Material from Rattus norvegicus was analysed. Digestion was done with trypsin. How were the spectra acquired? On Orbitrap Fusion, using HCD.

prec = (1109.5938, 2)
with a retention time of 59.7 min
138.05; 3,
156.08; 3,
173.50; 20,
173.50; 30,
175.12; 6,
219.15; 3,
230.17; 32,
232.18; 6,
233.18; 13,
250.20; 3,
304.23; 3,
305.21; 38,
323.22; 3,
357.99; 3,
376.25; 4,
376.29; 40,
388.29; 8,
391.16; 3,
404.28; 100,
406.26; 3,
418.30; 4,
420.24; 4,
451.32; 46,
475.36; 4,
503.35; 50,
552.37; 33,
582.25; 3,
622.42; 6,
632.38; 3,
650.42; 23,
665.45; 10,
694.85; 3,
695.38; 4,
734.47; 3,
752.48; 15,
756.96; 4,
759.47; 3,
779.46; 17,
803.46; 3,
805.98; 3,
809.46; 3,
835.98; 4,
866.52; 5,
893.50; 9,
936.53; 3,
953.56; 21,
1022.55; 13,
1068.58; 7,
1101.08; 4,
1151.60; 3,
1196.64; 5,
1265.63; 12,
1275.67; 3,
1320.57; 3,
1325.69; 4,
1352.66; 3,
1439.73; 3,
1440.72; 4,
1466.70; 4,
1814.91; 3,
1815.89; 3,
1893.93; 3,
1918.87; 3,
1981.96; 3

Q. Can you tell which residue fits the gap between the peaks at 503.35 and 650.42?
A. Difference 147.07, in line with phenylalanine (F) (residue mass 147.07).

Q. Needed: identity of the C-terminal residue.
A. The residue is lysine (K).

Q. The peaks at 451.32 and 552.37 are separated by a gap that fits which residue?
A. The step is 101.05; threonine (T) has residue mass 101.05 and matches it.

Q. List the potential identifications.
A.
- (tmtpro)-VVFENEQDSNSLTK(tmtpro)	99%

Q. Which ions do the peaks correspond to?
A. cleaved tag at 305.21; a1+ at 376.29; FEN internal at 391.16; b1+ at 404.28; y1+ at 451.32; a2+ at 475.36; b2+ at 503.35; y2+ at 552.37; a3+ at 622.42; b3+ at 650.42; y3+ at 665.45; y4-H2O+ at 734.47; y4+ at 752.48; b4+ at 779.46; y5+ at 866.52; b5+ at 893.50; y6-NH3+ at 936.53; y6+ at 953.56; b6+ at 1022.55; y7+ at 1068.58; prec-NH3++ at 1101.08; y8+ at 1196.64; b8+ at 1265.63; y9+ at 1325.69; b9+ at 1352.66; y10+ at 1439.73; b10+ at 1466.70; y13+ at 1814.91

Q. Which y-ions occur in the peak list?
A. y1, y2, y3, y4, y5, y6, y7, y8, y9, y10 and y13.

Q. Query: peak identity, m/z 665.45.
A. m/z 665.45 is y3+: the last 3 residues (LTK), charge 1+.